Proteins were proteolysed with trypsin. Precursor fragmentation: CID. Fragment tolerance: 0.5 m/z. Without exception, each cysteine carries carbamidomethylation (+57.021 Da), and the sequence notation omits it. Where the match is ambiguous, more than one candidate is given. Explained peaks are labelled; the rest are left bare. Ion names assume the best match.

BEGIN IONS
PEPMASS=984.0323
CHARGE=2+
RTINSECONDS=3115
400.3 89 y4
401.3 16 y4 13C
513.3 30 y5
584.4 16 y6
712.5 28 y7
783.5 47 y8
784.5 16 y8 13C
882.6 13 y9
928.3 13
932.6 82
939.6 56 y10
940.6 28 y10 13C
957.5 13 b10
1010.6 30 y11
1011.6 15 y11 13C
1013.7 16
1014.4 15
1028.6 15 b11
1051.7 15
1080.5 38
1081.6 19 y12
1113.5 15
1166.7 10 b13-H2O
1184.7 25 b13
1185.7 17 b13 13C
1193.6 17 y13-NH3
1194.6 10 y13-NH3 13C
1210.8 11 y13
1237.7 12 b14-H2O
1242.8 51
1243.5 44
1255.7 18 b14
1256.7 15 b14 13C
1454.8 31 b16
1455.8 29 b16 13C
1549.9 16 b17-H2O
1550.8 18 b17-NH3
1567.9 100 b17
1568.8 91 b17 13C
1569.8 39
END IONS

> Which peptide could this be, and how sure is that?
* ATAAISELEAAGVAQALPGAR	99%

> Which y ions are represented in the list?
y4, y5, y6, y7, y8, y9, y10, y11, y12 and y13.

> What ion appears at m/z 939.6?
m/z 939.6: y10, the last 10 residues (GVAQALPGAR), charge 1+.